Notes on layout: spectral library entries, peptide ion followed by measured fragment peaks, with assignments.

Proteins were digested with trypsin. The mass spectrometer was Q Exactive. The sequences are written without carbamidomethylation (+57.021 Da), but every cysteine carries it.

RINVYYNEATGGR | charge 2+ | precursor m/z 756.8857
157.109 7 y(1)-H2O
158.092 19 y(1)-NH3
175.119 42 y(1)
183.113 8
201.124 17
210.026 7
215.139 7
225.171 14
227.103 8
227.175 7
228.134 7 int(IN)
230.079 24
240.134 6
244.093 16 int(NE)
244.166 6
251.103 8
258.145 15
272.134 7 y(3)-NH3
325.188 7
373.183 7 y(4)-NH3
461.248 22 y(5)
474.146 7
646.364 6 b(5)
735.007 7
747.884 13 p-H2O^2+
748.370 100 p-NH3^2+
794.365 7
809.431 8 b(6)
861.397 7
925.394 23
995.438 8
1030.465 16 y(9)
1039.501 7
1041.461 6
1042.476 7
1052.516 17 b(8)
1224.616 6 b(10)
1243.569 15 y(11)
1339.645 7 y(12)-NH3
1356.667 17 y(12)
Match probability: 0.99